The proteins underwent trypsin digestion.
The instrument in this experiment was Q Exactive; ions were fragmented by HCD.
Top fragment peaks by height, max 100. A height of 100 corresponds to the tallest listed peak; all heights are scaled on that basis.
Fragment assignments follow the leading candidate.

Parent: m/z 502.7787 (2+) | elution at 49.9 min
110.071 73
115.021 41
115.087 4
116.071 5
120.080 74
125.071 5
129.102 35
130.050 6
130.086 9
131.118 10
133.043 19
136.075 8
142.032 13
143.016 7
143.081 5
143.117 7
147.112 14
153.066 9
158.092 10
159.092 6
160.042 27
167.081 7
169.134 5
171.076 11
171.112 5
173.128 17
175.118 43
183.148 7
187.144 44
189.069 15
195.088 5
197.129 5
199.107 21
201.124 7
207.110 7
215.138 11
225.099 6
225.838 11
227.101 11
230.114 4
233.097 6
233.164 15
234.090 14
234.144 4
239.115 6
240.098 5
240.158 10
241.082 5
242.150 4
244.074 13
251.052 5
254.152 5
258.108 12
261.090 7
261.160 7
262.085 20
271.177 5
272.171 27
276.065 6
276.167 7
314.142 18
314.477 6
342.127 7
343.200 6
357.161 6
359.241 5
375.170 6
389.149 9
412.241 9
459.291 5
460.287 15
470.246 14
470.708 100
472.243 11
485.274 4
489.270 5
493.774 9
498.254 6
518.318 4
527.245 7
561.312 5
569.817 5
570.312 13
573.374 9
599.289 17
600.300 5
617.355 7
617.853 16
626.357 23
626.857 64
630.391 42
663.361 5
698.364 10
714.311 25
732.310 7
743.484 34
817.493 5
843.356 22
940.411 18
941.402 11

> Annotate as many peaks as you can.
175.12 y1 +R, 359.24 y3 +AL, 460.29 y4 +T, 573.37 y5 +L, 630.39 y6 +G, 743.48 y7 +L, 262.09 b2 +C[Carbamidomethyl]T, 375.17 b3 +L, 158.09 y1-NH3, 271.18 y2-NH3, 244.07 b2-H2O, 357.16 b3-H2O, 133.04 a1, 234.09 a2, 493.77 prec-H2O^2

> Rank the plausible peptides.
C[Carbamidomethyl]TLGLTALR
Assignment confidence: 0.99

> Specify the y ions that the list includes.
y1, y3, y4, y5, y6 and y7.

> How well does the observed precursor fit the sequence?
The theoretical m/z is 502.7815, which gives an error of -5.6 ppm.

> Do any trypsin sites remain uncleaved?
It has none.